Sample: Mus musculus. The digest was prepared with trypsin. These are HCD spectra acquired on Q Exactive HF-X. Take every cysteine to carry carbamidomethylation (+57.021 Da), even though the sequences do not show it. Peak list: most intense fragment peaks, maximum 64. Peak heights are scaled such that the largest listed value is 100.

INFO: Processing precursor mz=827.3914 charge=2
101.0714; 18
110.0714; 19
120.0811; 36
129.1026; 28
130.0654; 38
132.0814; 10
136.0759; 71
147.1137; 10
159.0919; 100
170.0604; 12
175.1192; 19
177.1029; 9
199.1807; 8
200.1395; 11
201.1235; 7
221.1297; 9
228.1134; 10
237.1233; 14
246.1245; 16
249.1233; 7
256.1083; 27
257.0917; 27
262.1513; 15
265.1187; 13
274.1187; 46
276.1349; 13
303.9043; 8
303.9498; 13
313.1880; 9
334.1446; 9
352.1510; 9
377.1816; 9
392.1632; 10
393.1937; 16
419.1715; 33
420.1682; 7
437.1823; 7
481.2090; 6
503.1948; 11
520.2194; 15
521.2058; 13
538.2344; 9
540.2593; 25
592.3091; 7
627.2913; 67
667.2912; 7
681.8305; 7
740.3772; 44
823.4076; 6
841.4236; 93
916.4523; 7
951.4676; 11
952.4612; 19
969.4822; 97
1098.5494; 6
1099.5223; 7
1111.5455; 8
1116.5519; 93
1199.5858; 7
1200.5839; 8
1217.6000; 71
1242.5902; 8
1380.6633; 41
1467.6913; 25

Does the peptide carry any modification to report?
No.

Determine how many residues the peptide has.
The peptide is 13 residues long.

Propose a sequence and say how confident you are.
WSYTFQTLSFMSR - 99%

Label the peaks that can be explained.
159.0919 Imm-W
969.4822 y8
841.4236 y7
1116.5519 y9
136.0759 Imm-Y
1217.6000 y10
627.2913 y5
274.1187 b2
740.3772 y6
1380.6633 y11
120.0811 Imm-F
419.1715 b3-H2O
256.1083 b2-H2O
1467.6913 y12
540.2593 y4
175.1192 y1
952.4612 y8-NH3
101.0714 Imm-Q
246.1245 a2
393.1937 y3
262.1513 y2
520.2194 b4-H2O
237.1233 YT-CO internal
276.1349 FQ internal
265.1187 YT internal
951.4676 y8-H2O
352.1510 SYT internal
377.1816 TFQ internal
538.2344 b4
221.1297 TF-CO internal
1200.5839 y10-NH3
201.1235 LS internal
437.1823 b3
249.1233 TF internal
681.8305 y11-H2O^2+
1099.5223 y9-NH3
667.2912 b5-H2O
1199.5858 y10-H2O
823.4076 y7-H2O
1098.5494 y9-H2O

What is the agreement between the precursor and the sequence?
Calculated m/z 827.3901 implies an error of +1.5 ppm.